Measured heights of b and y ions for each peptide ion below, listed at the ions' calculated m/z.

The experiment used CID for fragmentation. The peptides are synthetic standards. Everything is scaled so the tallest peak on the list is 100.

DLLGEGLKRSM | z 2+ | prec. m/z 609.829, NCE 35
- 229.118 (19) [b2]
- 237.090 (2) [y2]
- 342.202 (6) [b3]
- 346.200 (7) [y6(2+)]
- 393.191 (21) [y3]
- 399.224 (6) [b4]
- 410.721 (5) [y7(2+)]
- 439.232 (50) [y8(2+)]
- 491.788 (18) [b9(2+)]
- 495.774 (100) [y9(2+)]
- 521.286 (28) [y4]
- 528.266 (5) [b5]
- 535.304 (8) [b10(2+)]
- 552.316 (100) [y10(2+)]
- 585.288 (4) [b6]
- 634.370 (10) [y5]
- 691.392 (73) [y6]
- 698.372 (5) [b7]
- 820.435 (20) [y7]
- 877.456 (85) [y8]
- 982.568 (2) [b9]
- 990.540 (18) [y9]

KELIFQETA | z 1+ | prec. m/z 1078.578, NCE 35
- 371.229 (7) [b3]
- 448.204 (3) [y4]
- 484.313 (22) [b4]
- 595.272 (12) [y5]
- 631.381 (54) [b5]
- 708.356 (4) [y6]
- 759.440 (48) [b6]
- 821.440 (7) [y7]
- 888.483 (98) [b7]
- 950.483 (4) [y8]
- 989.530 (100) [b8]

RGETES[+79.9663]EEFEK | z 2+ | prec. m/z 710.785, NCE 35
- 214.130 (15) [b2]
- 276.155 (24) [y2]
- 287.135 (2) [b5(2+)]
- 341.158 (18) [y5(2+)]
- 343.172 (36) [b3]
- 370.634 (4) [b6(2+)]
- 423.224 (100) [y3]
- 424.657 (16) [y6(2+)]
- 435.155 (5) [b7(2+)]
- 444.220 (11) [b4]
- 489.179 (6) [y7(2+)]
- 499.677 (19) [b8(2+)]
- 539.702 (14) [y8(2+)]
- 552.266 (67) [y4]
- 573.263 (59) [b5]
- 604.224 (23) [y9(2+)]
- 632.734 (14) [y10(2+)]
- 637.732 (21) [b10(2+)]
- 681.309 (71) [y5]
- 848.307 (27) [y6]
- 869.304 (12) [b7]
- 977.350 (1) [y7]
- 998.346 (61) [b8]
- 1078.398 (8) [y8]
- 1145.415 (23) [b9]
- 1207.440 (3) [y9]
- 1264.462 (3) [y10]
- 1274.457 (61) [b10]

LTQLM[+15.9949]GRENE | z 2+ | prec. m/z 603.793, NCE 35
- 215.139 (8) [b2]
- 262.103 (12) [y2]
- 343.198 (24) [b3]
- 376.156 (4) [y6(2+)]
- 391.146 (7) [y3]
- 408.723 (4) [b7(2+)]
- 432.698 (3) [y7(2+)]
- 456.282 (39) [b4]
- 473.245 (13) [b8(2+)]
- 496.727 (89) [y8(2+)]
- 530.266 (100) [b9(2+)]
- 547.247 (48) [y4]
- 660.339 (7) [b6]
- 751.304 (88) [y6]
- 816.440 (31) [b7]
- 864.388 (69) [y7]
- 945.482 (33) [b8]
- 992.447 (29) [y8]
- 1059.525 (11) [b9]
- 1093.494 (1) [y9]

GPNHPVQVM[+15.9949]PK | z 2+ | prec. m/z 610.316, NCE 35
- 244.166 (13) [y2]
- 252.122 (4) [b5(2+)]
- 269.124 (1) [b3]
- 391.201 (6) [y3]
- 406.183 (29) [b4]
- 407.728 (7) [y7(2+)]
- 476.258 (27) [y8(2+)]
- 488.737 (2) [b9(2+)]
- 490.269 (4) [y4]
- 503.236 (2) [b5]
- 533.279 (18) [y9(2+)]
- 537.263 (1) [b10(2+)]
- 581.805 (4) [y10(2+)]
- 602.305 (10) [b6]
- 618.328 (2) [y5]
- 717.396 (6) [y6]
- 730.363 (4) [b7]
- 814.449 (100) [y7]
- 829.432 (11) [b8]
- 951.508 (11) [y8]
- 976.467 (35) [b9]
- 1065.551 (2) [y9]

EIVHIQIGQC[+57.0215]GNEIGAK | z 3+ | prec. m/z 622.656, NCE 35
- 218.150 (3) [y2]
- 243.134 (2) [b2]
- 275.171 (21) [y3]
- 316.174 (2) [y6(2+)]
- 344.685 (1) [y7(2+)]
- 360.706 (2) [b6(2+)]
- 388.255 (16) [y4]
- 417.248 (7) [b7(2+)]
- 424.700 (45) [y8(2+)]
- 445.758 (14) [b8(2+)]
- 479.261 (15) [b4]
- 488.729 (33) [y9(2+)]
- 509.788 (33) [b9(2+)]
- 517.298 (89) [y5]
- 573.782 (55) [y11(2+)]
- 589.803 (43) [b10(2+)]
- 592.345 (6) [b5]
- 631.341 (13) [y6]
- 637.812 (5) [y12(2+)]
- 675.335 (4) [b12(2+)]
- 688.362 (83) [y7]
- 694.354 (3) [y13(2+)]
- 720.404 (19) [b6]
- 739.856 (16) [b13(2+)]
- 762.883 (5) [y14(2+)]
- 796.398 (25) [b14(2+)]
- 812.417 (17) [y15(2+)]
- 824.909 (6) [b15(2+)]
- 833.488 (31) [b7]
- 848.393 (100) [y8]
- 860.428 (22) [b16(2+)]
- 868.959 (4) [y16(2+)]
- 890.509 (13) [b8]
- 976.452 (12) [y9]
- 1018.568 (10) [b9]
- 1033.473 (18) [y10]
- 1146.557 (1) [y11]

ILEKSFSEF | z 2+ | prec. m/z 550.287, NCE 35
- 166.086 (22) [y1]
- 227.175 (31) [b2]
- 242.660 (1) [b4(2+)]
- 286.176 (3) [b5(2+)]
- 295.129 (5) [y2]
- 356.218 (8) [b3]
- 372.682 (2) [y6(2+)]
- 382.161 (8) [y3]
- 403.226 (95) [b7(2+)]
- 437.203 (4) [y7(2+)]
- 467.748 (54) [b8(2+)]
- 484.313 (7) [b4]
- 493.745 (20) [y8(2+)]
- 529.229 (11) [y4]
- 571.345 (4) [b5]
- 616.261 (3) [y5]
- 718.413 (15) [b6]
- 744.356 (14) [y6]
- 805.445 (16) [b7]
- 873.399 (100) [y7]
- 934.488 (63) [b8]
- 986.483 (8) [y8]

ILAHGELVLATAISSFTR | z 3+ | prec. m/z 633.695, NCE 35
- 227.175 (5) [b2]
- 276.167 (15) [y2]
- 298.213 (3) [b3]
- 355.695 (8) [y6(2+)]
- 391.214 (8) [y7(2+)]
- 417.248 (7) [b8(2+)]
- 423.235 (40) [y3]
- 435.271 (5) [b4]
- 441.738 (5) [y8(2+)]
- 473.790 (13) [b9(2+)]
- 477.256 (7) [y9(2+)]
- 492.293 (7) [b5]
- 509.308 (10) [b10(2+)]
- 510.267 (65) [y4]
- 533.798 (10) [y10(2+)]
- 559.832 (35) [b11(2+)]
- 583.332 (5) [y11(2+)]
- 595.351 (62) [b12(2+)]
- 597.299 (88) [y5]
- 621.336 (68) [b6]
- 651.893 (48) [b13(2+)]
- 695.409 (67) [b14(2+)]
- 710.383 (100) [y6]
- 734.420 (5) [b7]
- 738.925 (15) [b15(2+)]
- 781.420 (17) [y7]
- 812.459 (20) [b16(2+)]
- 833.488 (20) [b8]
- 836.954 (10) [y16(2+)]
- 862.983 (25) [b17(2+)]
- 882.468 (12) [y8]
- 893.497 (3) [y17(2+)]
- 946.572 (7) [b9]
- 953.505 (5) [y9]
- 1017.609 (8) [b10]
- 1066.589 (8) [y10]
- 1189.694 (5) [b12]

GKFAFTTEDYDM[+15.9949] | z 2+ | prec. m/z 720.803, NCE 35
- 281.080 (38) [y2]
- 333.192 (5) [b3]
- 377.200 (2) [b7(2+)]
- 404.229 (19) [b4]
- 444.144 (17) [y3]
- 499.235 (2) [b9(2+)]
- 551.298 (59) [b5]
- 559.170 (28) [y4]
- 580.767 (4) [b10(2+)]
- 638.280 (31) [b11(2+)]
- 652.345 (45) [b6]
- 688.213 (56) [y5]
- 692.292 (16) [y11(2+)]
- 753.393 (29) [b7]
- 789.261 (35) [y6]
- 882.436 (56) [b8]
- 890.308 (58) [y7]
- 997.463 (52) [b9]
- 1037.377 (22) [y8]
- 1108.414 (8) [y9]
- 1160.526 (100) [b10]
- 1255.482 (2) [y10]
- 1275.553 (88) [b11]

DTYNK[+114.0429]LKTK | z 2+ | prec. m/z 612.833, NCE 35
- 217.082 (1) [b2]
- 248.160 (16) [y2]
- 376.255 (9) [y3]
- 423.264 (4) [y6(2+)]
- 489.340 (20) [y4]
- 494.188 (1) [b4]
- 504.795 (47) [y7(2+)]
- 539.780 (2) [b8(2+)]
- 555.319 (100) [y8(2+)]
- 731.477 (13) [y5]
- 736.326 (4) [b5]
- 845.520 (22) [y6]
- 849.410 (14) [b6]
- 977.505 (8) [b7]
- 1008.584 (7) [y7]
- 1078.553 (11) [b8]